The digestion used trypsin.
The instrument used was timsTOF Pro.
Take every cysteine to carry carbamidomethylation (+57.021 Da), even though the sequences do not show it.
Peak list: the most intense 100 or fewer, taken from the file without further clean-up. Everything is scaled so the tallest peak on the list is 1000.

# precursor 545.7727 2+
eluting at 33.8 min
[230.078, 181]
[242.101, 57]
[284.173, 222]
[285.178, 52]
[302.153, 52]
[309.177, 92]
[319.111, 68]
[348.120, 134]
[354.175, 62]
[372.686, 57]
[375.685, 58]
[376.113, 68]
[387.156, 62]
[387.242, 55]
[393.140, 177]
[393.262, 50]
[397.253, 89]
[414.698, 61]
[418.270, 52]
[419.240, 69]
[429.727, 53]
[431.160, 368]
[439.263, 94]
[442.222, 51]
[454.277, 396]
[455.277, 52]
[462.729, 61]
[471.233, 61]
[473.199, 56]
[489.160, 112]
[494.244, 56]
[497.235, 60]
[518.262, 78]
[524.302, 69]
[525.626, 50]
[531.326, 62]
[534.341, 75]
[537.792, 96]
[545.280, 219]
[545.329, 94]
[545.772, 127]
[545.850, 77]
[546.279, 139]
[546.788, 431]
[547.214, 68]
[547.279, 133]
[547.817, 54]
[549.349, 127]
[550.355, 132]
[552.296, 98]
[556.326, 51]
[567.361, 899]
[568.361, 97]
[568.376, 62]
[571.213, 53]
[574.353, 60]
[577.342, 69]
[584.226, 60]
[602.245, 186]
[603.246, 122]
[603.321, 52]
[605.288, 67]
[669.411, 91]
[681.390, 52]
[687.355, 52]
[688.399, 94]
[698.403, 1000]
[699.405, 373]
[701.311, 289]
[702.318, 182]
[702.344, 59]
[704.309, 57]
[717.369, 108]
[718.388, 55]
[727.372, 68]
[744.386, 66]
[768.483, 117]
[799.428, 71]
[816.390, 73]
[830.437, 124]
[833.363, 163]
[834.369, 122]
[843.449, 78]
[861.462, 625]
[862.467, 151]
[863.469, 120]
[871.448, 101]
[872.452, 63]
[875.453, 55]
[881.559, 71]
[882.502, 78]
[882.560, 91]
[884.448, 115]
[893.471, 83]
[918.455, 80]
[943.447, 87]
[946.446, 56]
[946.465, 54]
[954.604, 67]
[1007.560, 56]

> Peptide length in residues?
The peptide has 9 residues.

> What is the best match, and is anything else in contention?
DNYMLGLHK
P(correct): 99%
Close rivals: n/a

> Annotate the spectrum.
[(230.078, "b2"), (284.173, "y2"), (285.178, "y2 isotope"), (302.153, "MLG internal"), (376.113, "b3-NH3"), (393.140, "b3"), (397.253, "y3"), (454.277, "y4"), (455.277, "y4 isotope"), (545.772, "precursor 2+"), (546.279, "precursor 2+ isotope"), (567.361, "y5"), (568.361, "y5 isotope"), (698.403, "y6"), (699.405, "y6 isotope"), (861.462, "y7"), (862.467, "y7 isotope"), (863.469, "y7 2nd isotope")]

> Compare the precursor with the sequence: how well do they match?
The deviation from the calculated m/z of 545.7711 is +2.9 ppm.